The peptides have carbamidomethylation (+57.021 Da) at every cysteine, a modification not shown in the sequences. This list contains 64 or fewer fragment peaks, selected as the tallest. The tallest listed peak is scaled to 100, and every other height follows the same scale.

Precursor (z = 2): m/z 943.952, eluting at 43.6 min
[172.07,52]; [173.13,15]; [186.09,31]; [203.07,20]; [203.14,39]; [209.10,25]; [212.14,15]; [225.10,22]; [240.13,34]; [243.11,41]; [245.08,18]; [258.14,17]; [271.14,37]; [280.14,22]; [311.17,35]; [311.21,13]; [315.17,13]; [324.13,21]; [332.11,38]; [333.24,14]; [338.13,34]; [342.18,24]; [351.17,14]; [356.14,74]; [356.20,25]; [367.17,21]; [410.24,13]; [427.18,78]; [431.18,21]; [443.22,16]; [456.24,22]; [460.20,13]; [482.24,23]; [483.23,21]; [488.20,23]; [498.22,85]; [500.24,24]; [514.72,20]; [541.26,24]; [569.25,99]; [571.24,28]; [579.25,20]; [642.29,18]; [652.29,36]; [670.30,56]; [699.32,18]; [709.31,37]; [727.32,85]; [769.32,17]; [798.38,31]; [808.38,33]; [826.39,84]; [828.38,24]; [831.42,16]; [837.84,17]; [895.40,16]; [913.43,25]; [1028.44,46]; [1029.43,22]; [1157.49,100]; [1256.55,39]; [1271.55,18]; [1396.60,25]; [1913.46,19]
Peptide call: MSHAAATGVSDEVGTVGNAL [99%]
Theoretical neutral mass: 1885.8840 Da
Cleavages seen: 12 of 19
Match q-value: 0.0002
Taxon: Madurella mycetomatis
Observed mass: 1885.889 Da
Peptide ends: one end was not made by the enzyme
Residues the ladder does not order: M1-H3, G14-N18, A19-L20
Fragment ions: int(GN) at 172.07; int(NA) at 186.09; int(SD) at 203.07; y2 at 203.14; int(HA) at 209.10; int(SH) at 225.10; int(TGV-H2O) at 240.13; int(GNA) at 243.11; int(DE) at 245.08; int(TGV) at 258.14; int(VGN) at 271.14; int(HAA) at 280.14; int(AAAT) at 315.17; int(SDE) at 332.11; b3-H2O at 338.13; int(VGNA) at 342.18; b3 at 356.14; y4-H2O at 356.20; int(SHAA) at 367.17; b4 at 427.18; int(VSDE) at 431.18; y5-NH3 at 456.24; b5 at 498.22; b11²⁺ at 514.72; a6 at 541.26; b6 at 569.25; b12²⁺ at 579.25; b7-H2O at 652.29; b7 at 670.30; b8-H2O at 709.31; b8 at 727.32; b9-H2O at 808.38; b9 at 826.39; b10-H2O at 895.40; b10 at 913.43; b11 at 1028.44; b12 at 1157.49; b13 at 1256.55; b15-H2O at 1396.60

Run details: In terms of species, the sample is from Madurella mycetomatis. Experimental condition: strain: MM55; material: mycelia; treatment: iron limitation; time: 7 days; medium: iron-deplete yeast nitrogen base with glucose and glutamine, pH 6.5; extract: SDS lysate, FASP tryptic digest. Proteolysis: trypsin. Run on Q Exactive, fragmented with HCD.